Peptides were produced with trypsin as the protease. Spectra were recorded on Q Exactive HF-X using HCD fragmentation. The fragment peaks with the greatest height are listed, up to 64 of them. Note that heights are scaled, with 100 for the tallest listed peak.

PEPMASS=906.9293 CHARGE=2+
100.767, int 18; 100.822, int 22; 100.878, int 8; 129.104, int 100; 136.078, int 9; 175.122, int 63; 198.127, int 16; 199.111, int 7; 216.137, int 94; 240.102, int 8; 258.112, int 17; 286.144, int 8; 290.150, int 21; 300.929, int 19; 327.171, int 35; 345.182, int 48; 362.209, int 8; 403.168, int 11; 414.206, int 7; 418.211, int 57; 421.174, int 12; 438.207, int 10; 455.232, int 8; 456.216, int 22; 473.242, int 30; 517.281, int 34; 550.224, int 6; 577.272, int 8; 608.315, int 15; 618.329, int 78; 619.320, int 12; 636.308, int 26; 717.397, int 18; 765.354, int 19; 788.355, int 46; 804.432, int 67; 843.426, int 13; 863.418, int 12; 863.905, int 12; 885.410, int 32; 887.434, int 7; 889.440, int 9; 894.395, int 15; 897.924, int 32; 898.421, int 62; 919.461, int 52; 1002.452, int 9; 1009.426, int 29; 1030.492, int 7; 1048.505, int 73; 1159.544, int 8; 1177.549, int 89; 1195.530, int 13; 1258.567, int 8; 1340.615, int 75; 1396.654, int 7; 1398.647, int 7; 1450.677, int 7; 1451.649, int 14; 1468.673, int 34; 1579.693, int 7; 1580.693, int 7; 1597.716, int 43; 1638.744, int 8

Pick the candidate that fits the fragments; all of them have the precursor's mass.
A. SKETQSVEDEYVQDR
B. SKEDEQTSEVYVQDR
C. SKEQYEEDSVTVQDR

C, sequence SKEQYEEDSVTVQDR. Matched b and y ions stand at 10 for A, 9 for B and 22 for C.

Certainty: 99%
Annotated peaks:
y1 +R: 175.122
y2 +D: 290.150
y3 +Q: 418.211
y4 +V: 517.281
y5 +T: 618.329
y6 +V: 717.397
y7 +S: 804.432
y8 +D: 919.461
y9 +E: 1048.505
y10 +E: 1177.549
y11 +Y: 1340.615
y12 +Q: 1468.673
y13 +E: 1597.716
y14²⁺ +K: 863.418
b2 +SK: 216.137
b3 +E: 345.182
b4 +Q: 473.242
b5 +Y: 636.308
b6 +E: 765.354
b7 +E: 894.395
b8 +D: 1009.426
b10 +SV: 1195.530
b14: 1638.744
y9-H2O: 1030.492
y10-H2O: 1159.544
y12-H2O: 1450.677
y12-NH3: 1451.649
y13-NH3: 1580.693
b2-H2O: 198.127
b2-NH3: 199.111
b3-H2O: 327.171
b4-H2O: 455.232
b4-NH3: 456.216
a5: 608.315
parent-H2O²⁺: 897.924
parent-NH3²⁺: 898.421
int. EQ-H2O: 240.102
int. EQ: 258.112
int. EQYE: 550.224
immonium Y: 136.078